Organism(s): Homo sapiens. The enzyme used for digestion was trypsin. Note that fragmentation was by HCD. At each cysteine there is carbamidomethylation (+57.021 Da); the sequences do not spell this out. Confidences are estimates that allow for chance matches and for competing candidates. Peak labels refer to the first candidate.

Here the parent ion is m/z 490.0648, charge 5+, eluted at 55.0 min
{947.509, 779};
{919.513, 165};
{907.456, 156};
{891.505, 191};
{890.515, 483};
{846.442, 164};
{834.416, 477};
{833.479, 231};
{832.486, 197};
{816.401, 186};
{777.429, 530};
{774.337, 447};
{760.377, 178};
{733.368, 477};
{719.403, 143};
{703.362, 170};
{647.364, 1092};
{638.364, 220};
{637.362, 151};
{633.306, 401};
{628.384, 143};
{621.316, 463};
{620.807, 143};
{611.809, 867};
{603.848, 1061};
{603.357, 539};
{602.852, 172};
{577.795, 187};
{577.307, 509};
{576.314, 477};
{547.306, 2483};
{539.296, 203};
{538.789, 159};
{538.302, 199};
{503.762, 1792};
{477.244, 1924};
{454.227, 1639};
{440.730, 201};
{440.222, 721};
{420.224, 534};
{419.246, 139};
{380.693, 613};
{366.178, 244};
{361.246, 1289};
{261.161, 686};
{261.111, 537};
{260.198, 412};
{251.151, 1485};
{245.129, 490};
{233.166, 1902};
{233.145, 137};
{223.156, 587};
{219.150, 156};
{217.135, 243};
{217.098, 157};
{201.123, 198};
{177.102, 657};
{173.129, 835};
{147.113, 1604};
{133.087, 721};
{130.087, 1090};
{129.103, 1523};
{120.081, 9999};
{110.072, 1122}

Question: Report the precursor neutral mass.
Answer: 2445.288 Da, which is the difference m/z − 1.00728 multiplied by 5.

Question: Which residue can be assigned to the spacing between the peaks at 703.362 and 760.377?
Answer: Measured gap 57.015 versus residue mass 57.021: a match to glycine (G).

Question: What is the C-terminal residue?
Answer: Lysine [K].

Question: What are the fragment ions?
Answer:
147.113 y1 +K
260.198 y2 +L
361.246 y3 +T
637.362 y5 +FE
547.306 y9++
603.848 y10++ +L
647.364 y11++ +S
251.151 b2 +HL
366.178 b3 +D
703.362 b6 +LSH
760.377 b7 +G
380.693 b7++
454.227 b8++ +F
503.762 b9++ +V
620.807 b11++ +FS
129.103 y1-H2O
130.087 y1-NH3
719.403 y6-NH3
538.302 y9-H2O++
538.789 y9-NH3++
638.364 y11-H2O++
611.809 b11-H2O++
223.156 a2
173.129 int LS-CO
201.123 int LS
110.072 H immonium
120.081 F immonium

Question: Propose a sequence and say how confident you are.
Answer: HLDLSHGFVFSLNSRVFETLK
Est. probability: 99%
Could also be: none in contention

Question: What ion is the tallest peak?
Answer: What appears at m/z 120.081 is F immonium, namely the immonium ion of phenylalanine.

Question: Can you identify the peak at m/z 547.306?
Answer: m/z 547.306 = y9++; the last 9 residues (NSRVFETLK), charge 2+.

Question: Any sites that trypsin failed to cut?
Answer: 1: after R15.

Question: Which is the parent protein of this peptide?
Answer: Toll-like receptor 5 (TLR5, O60602), residues 292 to 312.